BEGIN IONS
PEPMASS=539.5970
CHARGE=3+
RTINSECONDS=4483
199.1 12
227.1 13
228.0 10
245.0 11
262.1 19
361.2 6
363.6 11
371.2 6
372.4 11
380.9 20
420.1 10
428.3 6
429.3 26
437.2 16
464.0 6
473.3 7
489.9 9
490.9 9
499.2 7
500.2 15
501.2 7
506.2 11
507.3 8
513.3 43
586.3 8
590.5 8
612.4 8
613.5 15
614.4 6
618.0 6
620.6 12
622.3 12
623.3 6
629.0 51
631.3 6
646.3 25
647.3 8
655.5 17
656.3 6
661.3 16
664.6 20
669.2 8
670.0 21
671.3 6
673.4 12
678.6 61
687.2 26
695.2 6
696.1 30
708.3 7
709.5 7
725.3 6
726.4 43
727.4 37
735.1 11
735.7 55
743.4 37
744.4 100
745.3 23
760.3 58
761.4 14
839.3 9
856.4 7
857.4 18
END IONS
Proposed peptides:
  LLEDDSALNERVNE [99%]
PTMs: none
Chemical formula: C66H109N19O28
Monoisotopic mass: 1615.7689 Da
Error: +0.1 ppm
Share of listed intensity explained: 60%
Bond coverage: 10 of 13
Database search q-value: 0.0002
Stretches of unproven order: E10-R11
Peak assignments:
  744.4 b7+
  678.6 b12++
  760.3 y6+
  735.7 b13++
  629.0 b11++
  726.4 b13-H2O++
  696.1 y12++
  429.3 b8++
  646.3 y5+
  745.3 b7+ 13C
  380.9 y6++
  262.1 y2+
  857.4 b8+
  437.2 y7++
  500.2 y4-NH3+
  761.4 y6+ 13C
  227.1 b2+
  622.3 y11-H2O++
  199.1 a2+
  673.4 b6+
  647.3 y5+ 13C
  586.3 b5+
  856.4 y7-NH3+
  499.2 y4-H2O+
  501.2 y4-NH3+ 13C
  361.2 y3+
  428.3 y7-H2O++
  631.3 y11++

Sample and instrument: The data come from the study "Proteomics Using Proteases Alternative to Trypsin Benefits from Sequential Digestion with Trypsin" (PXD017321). This sample is of Schizosaccharomyces pombe OY26 origin. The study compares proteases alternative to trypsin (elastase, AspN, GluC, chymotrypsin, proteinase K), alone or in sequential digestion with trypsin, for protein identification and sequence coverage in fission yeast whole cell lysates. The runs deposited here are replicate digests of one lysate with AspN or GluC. Sample details: strain: oy26; material: whole cell lysate; extract: in-gel digest with GluC. Protease used: Glu-C. Peptides were fragmented with CID and the spectra were recorded on LTQ Orbitrap Elite. Low-resolution MS/MS; allow 0.5 m/z on fragment masses.